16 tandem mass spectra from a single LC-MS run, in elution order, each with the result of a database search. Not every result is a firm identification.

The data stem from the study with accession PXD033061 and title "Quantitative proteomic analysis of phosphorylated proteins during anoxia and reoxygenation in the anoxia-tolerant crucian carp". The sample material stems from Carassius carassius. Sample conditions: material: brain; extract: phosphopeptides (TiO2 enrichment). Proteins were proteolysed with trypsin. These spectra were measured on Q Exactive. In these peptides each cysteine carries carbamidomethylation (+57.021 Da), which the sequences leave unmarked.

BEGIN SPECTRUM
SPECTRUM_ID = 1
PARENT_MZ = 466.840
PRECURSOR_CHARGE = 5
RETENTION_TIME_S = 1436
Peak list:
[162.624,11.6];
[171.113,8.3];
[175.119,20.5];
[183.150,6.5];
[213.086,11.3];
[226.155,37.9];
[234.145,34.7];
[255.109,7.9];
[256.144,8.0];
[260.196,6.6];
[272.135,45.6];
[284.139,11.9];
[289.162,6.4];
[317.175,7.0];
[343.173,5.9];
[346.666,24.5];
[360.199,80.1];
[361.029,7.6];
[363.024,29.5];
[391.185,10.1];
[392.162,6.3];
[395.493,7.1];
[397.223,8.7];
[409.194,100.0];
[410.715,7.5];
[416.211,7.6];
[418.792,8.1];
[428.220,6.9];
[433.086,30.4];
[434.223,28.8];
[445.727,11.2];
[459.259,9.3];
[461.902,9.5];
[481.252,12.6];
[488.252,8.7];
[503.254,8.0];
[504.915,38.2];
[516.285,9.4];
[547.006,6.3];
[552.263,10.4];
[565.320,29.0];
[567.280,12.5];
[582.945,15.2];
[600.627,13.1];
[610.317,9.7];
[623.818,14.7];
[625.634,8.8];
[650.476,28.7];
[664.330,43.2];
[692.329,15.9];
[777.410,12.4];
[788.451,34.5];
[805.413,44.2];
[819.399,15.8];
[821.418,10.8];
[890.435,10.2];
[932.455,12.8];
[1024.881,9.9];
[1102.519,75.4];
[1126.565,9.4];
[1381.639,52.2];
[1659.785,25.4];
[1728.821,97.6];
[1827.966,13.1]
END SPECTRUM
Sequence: RDHPWIPKPTPDAPCKAESK
Confidence: 0.90
Next best: nothing close
Order taken from the database: R1-D2, P4-W5, P7-T10, P11-D12, P14-K16, A17-E18, S19-K20
Peak annotations: 409.194 = b3; 1102.519 = y10; 272.135 = b2; 805.413 = b6; 664.330 = a5; 234.145 = y2; 434.223 = y4; 346.666 = b5 2+; 692.329 = b5; 819.399 = y7; 777.410 = a6; 445.727 = y8 2+; 890.435 = y8; 391.185 = b3-H2O; 397.223 = PWI internal; 255.109 = b2-NH3; 416.211 = y4-H2O; 392.162 = b3-NH3

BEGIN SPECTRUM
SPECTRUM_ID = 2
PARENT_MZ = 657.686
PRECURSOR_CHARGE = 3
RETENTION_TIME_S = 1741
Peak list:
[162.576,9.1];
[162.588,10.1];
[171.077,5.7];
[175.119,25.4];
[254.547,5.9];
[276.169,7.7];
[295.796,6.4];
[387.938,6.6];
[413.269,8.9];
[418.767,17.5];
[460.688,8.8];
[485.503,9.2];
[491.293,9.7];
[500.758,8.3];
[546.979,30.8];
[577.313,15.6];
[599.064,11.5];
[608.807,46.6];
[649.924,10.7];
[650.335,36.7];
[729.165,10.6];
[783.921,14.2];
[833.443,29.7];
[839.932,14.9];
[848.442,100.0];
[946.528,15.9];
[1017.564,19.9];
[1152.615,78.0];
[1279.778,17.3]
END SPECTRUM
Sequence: FKEINNAHAILNDSTKR
Confidence: 0.90
Next best: nothing close
Order taken from the database: F1-K2, I4-H8, L11-D13, S14-K16
Peak annotations: 848.442 = y15 2+; 833.443 = y7; 175.119 = y1; 1017.564 = y9; 946.528 = y8; 839.932 = y15-NH3 2+; 783.921 = y14 2+; 491.293 = y4; 276.169 = b2

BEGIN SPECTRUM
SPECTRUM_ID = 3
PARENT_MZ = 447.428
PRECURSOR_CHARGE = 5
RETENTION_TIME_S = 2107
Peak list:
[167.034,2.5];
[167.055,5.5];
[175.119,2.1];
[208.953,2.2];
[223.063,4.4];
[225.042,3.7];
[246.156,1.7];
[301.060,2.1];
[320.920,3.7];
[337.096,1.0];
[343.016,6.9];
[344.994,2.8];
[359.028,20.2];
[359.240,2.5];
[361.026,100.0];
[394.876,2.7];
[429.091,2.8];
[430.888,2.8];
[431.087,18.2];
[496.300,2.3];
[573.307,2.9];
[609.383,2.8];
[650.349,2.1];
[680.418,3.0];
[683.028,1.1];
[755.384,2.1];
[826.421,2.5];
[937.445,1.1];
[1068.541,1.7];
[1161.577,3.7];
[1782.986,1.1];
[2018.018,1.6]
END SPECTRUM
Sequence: KSGVTDHYALDDNHALHLAR
Confidence: 0.90
Next best: nothing close
Order taken from the database: K1-L10, D11-H14
Peak annotations: 1161.577 = y10; 680.418 = y6; 609.383 = y5; 359.240 = y3; 496.300 = y4; 175.119 = y1; 246.156 = y2

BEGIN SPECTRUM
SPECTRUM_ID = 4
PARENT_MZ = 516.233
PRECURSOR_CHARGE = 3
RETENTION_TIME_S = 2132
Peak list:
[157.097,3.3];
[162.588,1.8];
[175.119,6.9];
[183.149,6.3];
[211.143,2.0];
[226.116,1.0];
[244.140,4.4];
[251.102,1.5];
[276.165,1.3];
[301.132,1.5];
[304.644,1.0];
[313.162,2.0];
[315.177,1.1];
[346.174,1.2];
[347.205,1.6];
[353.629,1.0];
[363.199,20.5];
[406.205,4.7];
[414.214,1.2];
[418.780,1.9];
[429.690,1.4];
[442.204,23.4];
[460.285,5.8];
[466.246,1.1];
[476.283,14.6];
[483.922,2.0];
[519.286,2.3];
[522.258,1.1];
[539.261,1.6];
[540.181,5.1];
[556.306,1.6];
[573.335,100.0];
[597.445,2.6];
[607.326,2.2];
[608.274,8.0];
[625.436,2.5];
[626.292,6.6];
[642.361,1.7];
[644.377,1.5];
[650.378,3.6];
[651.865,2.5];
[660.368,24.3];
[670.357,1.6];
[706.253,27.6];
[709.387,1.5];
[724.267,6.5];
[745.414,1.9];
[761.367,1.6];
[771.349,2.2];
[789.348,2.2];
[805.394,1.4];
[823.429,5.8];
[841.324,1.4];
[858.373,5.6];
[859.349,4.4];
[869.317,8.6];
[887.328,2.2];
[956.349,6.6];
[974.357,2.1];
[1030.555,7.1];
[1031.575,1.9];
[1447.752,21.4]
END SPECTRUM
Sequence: RSS[Phospho]EPSYSPISTR
Confidence: 0.85
Next best: RS[Phospho]SEPSYSPISTR [0.10]
The peaks do not settle the modification site.
Order taken from the database: R1-S2, S3-E4, P5-S6
Peak annotations for the leading candidate: 573.335 = y5; 706.253 = b6-H2O; 660.368 = y6; 442.204 = b4-H3PO4; 363.199 = y3; 476.283 = y4; 869.317 = b7-H2O; 175.119 = y1; 956.349 = b8-H2O; 626.292 = b6-H3PO4; 724.267 = b6; 183.149 = PI-CO internal; 823.429 = y7; 540.181 = b4; 244.140 = b2; 887.328 = b7; 789.348 = b7-H3PO4; 974.357 = b8; 211.143 = PI internal; 313.162 = b3-H3PO4; 642.361 = y6-H2O; 539.261 = b5-H3PO4; 556.306 = y5-NH3; 251.102 = SY internal; 276.165 = y2; 346.174 = y3-NH3; 353.629 = b6-H2O 2+

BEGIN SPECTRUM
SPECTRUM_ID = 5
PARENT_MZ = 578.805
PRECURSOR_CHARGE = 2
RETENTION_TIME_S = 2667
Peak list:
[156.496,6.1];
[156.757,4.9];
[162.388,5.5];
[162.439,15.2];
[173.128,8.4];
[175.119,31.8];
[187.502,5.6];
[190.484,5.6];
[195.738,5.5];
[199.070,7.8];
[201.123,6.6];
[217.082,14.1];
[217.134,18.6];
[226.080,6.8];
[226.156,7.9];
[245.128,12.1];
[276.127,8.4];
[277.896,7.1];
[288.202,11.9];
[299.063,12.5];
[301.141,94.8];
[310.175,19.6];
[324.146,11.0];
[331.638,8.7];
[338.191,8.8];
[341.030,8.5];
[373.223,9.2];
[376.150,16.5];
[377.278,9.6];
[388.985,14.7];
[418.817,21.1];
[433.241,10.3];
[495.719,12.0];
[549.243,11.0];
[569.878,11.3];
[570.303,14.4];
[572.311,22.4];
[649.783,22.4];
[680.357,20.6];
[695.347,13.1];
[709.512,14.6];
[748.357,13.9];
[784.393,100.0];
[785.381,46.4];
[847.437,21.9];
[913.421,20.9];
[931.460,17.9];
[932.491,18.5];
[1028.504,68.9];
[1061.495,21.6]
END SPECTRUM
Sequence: KPFPDYVYK
Confidence: 0.99
Next best: nothing close
Order taken from the database: P4-D5, Y8-K9
Peak annotations: 784.393 = y6; 1028.504 = y8; 572.311 = y4; 847.437 = b7; 310.175 = y2; 931.460 = y7; 376.150 = PDY internal; 570.303 = p-NH3 2+; 748.357 = b6; 373.223 = b3; 226.156 = b2

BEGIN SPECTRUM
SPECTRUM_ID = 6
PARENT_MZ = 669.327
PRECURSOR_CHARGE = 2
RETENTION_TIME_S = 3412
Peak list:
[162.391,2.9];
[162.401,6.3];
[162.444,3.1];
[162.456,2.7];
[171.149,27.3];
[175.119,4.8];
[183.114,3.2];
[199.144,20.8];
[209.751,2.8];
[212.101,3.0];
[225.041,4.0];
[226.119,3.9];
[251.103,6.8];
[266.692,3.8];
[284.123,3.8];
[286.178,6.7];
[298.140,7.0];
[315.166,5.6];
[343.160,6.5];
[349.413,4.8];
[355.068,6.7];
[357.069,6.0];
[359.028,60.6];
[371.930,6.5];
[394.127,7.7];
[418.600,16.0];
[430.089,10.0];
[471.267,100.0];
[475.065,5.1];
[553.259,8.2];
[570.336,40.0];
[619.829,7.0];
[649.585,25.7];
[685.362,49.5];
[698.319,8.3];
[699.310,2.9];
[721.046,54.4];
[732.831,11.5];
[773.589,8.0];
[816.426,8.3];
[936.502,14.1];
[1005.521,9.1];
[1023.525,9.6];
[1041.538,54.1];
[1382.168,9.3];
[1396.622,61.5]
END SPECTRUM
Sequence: VVSS[Phospho]SIDVPQAR
Confidence: 0.70
Next best: VVSSS[Phospho]IDVPQAR [0.25]
The peaks do not settle the modification site.
Peak annotations for the leading candidate: 471.267 = y4; 1041.538 = y10-H3PO4; 685.362 = y6; 570.336 = y5; 171.149 = a2; 199.144 = b2; 286.178 = b3; 175.119 = y1; 226.119 = PQ internal

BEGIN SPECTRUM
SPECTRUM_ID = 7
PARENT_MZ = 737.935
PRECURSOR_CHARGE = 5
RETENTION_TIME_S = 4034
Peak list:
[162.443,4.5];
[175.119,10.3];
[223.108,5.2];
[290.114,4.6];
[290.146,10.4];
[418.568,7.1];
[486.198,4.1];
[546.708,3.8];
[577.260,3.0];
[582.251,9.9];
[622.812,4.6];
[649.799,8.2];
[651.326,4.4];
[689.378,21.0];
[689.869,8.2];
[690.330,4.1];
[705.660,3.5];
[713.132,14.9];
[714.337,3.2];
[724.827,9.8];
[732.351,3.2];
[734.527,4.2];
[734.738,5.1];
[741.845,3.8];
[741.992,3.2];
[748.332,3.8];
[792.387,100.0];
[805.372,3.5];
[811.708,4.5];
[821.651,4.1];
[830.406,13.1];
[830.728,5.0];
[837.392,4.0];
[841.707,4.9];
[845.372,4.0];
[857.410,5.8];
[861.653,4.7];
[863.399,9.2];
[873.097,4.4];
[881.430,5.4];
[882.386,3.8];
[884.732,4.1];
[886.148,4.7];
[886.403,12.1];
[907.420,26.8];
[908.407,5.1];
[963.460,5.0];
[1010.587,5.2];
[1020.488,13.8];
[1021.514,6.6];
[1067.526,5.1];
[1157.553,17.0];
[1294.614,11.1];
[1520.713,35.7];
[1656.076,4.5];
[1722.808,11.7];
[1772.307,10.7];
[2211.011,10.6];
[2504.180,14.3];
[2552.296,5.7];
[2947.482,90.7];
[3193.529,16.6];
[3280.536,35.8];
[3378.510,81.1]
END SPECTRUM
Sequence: GSYSSQHSHLGSEFRPLQS[Phospho]PEHHIDPIYEDR
Confidence: 0.75
Next best: GSYSSQHSHLGS[Phospho]EFRPLQSPEHHIDPIYEDR [0.10]
The peaks do not settle the modification site.
Peak annotations for the leading candidate: 792.387 = y6; 3378.510 = y28; 3280.536 = y28-H3PO4; 1520.713 = y12; 907.420 = y7; 1157.553 = y9; 3193.529 = y27-H3PO4; 2504.180 = y21-H3PO4; 1020.488 = y8; 1294.614 = y10; 290.146 = y2; 175.119 = y1; 582.251 = y4; 290.114 = b3-H2O; 734.527 = p-NH3 5+; 486.198 = b9 2+

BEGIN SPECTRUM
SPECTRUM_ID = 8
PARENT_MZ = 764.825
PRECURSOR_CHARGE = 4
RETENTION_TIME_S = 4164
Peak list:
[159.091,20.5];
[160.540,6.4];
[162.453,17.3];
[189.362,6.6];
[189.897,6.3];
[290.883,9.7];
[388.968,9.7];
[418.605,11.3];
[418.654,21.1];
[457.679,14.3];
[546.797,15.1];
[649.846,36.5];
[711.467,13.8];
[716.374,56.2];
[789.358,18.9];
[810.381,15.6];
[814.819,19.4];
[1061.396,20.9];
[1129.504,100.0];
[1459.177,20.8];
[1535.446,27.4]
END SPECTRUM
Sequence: HTYHDYDEPPEEDLWPQDEYGHQR
Confidence: 0.60
Next best: nothing close
Peak annotations: 1129.504 = y9; 1061.396 = b8; 159.091 = immonium W; 814.819 = b13 2+; 789.358 = y6; 457.679 = b7-H2O 2+

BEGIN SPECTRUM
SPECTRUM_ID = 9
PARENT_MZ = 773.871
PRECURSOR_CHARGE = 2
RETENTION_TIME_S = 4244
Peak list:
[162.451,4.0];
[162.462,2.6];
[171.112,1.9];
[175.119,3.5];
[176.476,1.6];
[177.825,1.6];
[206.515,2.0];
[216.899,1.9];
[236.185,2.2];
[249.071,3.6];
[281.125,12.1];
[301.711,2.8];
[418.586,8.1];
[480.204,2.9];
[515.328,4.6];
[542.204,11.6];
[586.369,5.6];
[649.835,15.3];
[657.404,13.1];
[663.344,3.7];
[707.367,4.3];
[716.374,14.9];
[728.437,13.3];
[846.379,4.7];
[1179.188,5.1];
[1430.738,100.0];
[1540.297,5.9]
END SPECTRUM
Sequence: QASLDS[Phospho]HAAALLNR
Confidence: 0.50
Next best: QAS[Phospho]LDSHAAALLNR [0.40]
The peaks do not settle the modification site.
Peak annotations for the leading candidate: 728.437 = y7; 657.404 = y6; 586.369 = y5; 515.328 = y4; 175.119 = y1

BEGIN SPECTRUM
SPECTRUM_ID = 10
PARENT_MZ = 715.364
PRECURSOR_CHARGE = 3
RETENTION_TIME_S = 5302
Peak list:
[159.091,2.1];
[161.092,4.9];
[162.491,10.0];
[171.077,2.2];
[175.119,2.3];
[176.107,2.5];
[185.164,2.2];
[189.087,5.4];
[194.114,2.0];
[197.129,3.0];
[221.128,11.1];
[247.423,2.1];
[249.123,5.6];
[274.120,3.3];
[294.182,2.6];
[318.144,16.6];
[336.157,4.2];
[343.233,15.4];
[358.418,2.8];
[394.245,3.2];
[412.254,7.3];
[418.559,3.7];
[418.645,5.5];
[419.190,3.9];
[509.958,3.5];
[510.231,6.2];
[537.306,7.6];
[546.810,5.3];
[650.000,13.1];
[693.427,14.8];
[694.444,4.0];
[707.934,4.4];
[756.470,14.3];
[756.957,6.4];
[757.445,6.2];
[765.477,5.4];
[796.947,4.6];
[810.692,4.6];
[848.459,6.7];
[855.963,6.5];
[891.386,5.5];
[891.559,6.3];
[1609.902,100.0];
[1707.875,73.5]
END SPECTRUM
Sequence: STFTPPVLSAKS[Phospho]PLKS[Phospho]PVK
Confidence: 0.50
Next best: STFT[Phospho]PPVLSAKSPLKS[Phospho]PVK [0.35]; STFTPPVLS[Phospho]AKSPLKS[Phospho]PVK [0.05]
The peaks do not settle the modification site.
Peak annotations for the leading candidate: 1609.902 = y15-H3PO4; 1707.875 = y15; 318.144 = b3-H2O; 343.233 = y3; 221.128 = TF-CO internal; 412.254 = y4-H3PO4; 848.459 = y7; 510.231 = y4; 249.123 = TF internal; 189.087 = b2; 161.092 = a2; 336.157 = b3; 419.190 = b4-H2O; 197.129 = PV internal; 294.182 = PPV internal; 171.077 = b2-H2O

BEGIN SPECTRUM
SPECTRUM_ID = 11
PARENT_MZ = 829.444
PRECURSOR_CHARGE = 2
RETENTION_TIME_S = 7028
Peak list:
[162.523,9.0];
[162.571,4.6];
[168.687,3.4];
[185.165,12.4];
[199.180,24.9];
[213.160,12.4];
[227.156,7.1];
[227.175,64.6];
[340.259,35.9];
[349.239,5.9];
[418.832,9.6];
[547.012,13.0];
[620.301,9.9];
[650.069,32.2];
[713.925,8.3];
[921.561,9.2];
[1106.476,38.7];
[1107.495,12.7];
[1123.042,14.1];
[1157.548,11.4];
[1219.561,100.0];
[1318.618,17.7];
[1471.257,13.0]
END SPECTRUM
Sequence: ILLVIDDQQTDWAK
Confidence: 0.90
Next best: nothing close
Order taken from the database: D6-Q9, T10-K14
Peak annotations: 1219.561 = y10; 227.175 = b2; 1106.476 = y9; 340.259 = b3; 199.180 = a2; 1318.618 = y11; 185.165 = LV-CO internal; 213.160 = LV internal; 620.301 = y5

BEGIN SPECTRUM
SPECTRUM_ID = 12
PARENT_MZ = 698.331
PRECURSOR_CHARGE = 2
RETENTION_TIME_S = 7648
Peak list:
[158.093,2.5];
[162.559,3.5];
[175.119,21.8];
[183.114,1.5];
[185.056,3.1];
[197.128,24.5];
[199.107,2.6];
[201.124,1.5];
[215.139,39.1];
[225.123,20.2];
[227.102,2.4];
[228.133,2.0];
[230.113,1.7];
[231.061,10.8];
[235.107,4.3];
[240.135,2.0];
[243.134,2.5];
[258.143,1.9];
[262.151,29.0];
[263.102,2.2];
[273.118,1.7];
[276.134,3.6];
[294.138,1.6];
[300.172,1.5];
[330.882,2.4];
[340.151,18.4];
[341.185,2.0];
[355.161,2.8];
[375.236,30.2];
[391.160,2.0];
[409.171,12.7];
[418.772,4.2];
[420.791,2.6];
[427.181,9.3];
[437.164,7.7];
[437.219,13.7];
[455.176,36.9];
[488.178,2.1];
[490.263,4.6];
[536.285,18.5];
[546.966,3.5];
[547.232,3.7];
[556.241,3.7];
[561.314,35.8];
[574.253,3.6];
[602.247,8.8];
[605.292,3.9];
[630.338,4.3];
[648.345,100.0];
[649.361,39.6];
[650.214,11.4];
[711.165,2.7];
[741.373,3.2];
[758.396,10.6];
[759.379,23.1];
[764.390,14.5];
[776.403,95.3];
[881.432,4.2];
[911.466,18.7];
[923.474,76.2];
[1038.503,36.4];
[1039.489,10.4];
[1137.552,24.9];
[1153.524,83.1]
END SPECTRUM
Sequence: ELDDFQSWLSR
Confidence: 0.99
Next best: nothing close
Order taken from the database: E1-L2
Peak annotations: 648.345 = y5; 776.403 = y6; 1153.524 = y9; 923.474 = y7; 215.139 = a2; 455.176 = b4-H2O; 1038.503 = y8; 561.314 = y4; 375.236 = y3; 262.151 = y2; 759.379 = y6-NH3; 175.119 = y1; 225.123 = b2-H2O; 340.151 = b3-H2O; 231.061 = DD internal; 758.396 = y6-H2O; 602.247 = b5-H2O; 235.107 = DF-CO internal; 630.338 = y5-H2O; 276.134 = FQ internal; 243.134 = b2; 158.093 = y1-NH3; 263.102 = DF internal; 391.160 = DFQ internal; 201.124 = LS internal; 183.114 = LS-H2O internal; 300.172 = WL internal

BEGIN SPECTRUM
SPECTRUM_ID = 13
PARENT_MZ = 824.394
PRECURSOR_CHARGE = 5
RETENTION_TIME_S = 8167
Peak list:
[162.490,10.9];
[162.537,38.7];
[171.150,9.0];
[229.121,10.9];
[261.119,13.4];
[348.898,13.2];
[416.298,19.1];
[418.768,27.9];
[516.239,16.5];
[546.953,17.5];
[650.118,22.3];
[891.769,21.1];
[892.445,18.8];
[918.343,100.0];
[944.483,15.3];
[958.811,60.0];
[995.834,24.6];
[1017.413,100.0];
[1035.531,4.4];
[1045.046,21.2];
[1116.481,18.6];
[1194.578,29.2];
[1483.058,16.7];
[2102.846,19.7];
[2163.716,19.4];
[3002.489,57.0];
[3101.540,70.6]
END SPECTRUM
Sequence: KDDNNESDVVESLDAVYHTGTFVQIHEMQDLGDKLR
Confidence: 0.60
Next best: nothing close
Peak annotations: 1017.413 = b9; 918.343 = b8; 3101.540 = y27; 3002.489 = y26; 891.769 = y23 3+; 416.298 = y3; 1116.481 = b10; 1035.531 = y18-H2O 2+

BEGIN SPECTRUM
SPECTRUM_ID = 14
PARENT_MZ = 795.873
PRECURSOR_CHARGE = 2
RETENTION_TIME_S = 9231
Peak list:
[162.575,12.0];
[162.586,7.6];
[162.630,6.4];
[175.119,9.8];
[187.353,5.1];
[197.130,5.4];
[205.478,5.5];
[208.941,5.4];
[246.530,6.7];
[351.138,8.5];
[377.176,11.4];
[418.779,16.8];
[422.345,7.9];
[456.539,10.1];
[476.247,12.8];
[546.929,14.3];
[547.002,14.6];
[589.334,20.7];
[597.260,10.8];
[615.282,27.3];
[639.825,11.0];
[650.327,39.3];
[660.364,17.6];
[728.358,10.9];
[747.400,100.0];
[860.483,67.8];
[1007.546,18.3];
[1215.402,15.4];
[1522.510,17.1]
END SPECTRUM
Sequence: ITS[Phospho]DSFISALVSDR
Confidence: 0.40
Next best: IT[Phospho]SDSFISALVSDR [0.35]; ITSDS[Phospho]FISALVSDR [0.20]
The peaks do not settle the modification site.
Peak annotations for the leading candidate: 747.400 = y7; 860.483 = y8; 589.334 = y5; 1007.546 = y9; 660.364 = y6; 476.247 = y4; 377.176 = y3; 639.825 = y12-H3PO4 2+; 175.119 = y1; 197.130 = b2-H2O

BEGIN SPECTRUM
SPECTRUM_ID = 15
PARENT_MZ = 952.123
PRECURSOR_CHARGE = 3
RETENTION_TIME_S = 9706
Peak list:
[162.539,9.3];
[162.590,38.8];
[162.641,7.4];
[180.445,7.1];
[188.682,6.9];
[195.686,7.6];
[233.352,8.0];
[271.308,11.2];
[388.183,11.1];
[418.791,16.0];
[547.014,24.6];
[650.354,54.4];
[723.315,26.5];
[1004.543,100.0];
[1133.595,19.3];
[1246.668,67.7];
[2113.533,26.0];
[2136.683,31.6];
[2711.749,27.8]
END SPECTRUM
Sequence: DQWTKYEEEVHYLEPYLEEVVR
Confidence: 0.60
Next best: nothing close
Peak annotations: 1004.543 = y8; 1246.668 = y10; 723.315 = b11 2+; 1133.595 = y9

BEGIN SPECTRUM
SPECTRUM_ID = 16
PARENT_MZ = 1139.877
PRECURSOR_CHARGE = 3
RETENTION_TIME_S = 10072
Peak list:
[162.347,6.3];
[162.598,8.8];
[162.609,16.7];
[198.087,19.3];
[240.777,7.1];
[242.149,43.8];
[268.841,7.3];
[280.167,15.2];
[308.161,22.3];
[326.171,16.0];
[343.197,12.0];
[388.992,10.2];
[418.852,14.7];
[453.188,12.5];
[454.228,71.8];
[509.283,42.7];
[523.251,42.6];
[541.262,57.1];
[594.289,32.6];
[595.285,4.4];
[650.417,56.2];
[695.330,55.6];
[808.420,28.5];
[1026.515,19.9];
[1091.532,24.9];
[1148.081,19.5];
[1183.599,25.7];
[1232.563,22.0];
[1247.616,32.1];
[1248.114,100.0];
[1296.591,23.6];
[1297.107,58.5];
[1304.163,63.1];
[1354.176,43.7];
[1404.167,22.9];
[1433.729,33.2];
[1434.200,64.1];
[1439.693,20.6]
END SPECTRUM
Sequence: [Gln->pyro-Glu]-QTLQSATIEAIEAVETVEDGEAIRGFS[Phospho]PQHK
Confidence: 0.55
Next best: nothing close
Peak annotations: 454.228 = b4; 1304.163 = y24-H3PO4 2+; 541.262 = b5; 695.330 = b7-H2O; 242.149 = LQ internal; 509.283 = y4; 523.251 = b5-H2O; 1433.729 = y27-H3PO4 2+; 594.289 = b6-H2O; 1247.616 = y23-H3PO4 2+; 808.420 = b8-H2O; 1296.591 = y23 2+; 308.161 = b3-H2O; 1026.515 = b10; 326.171 = b3; 343.197 = TLQ internal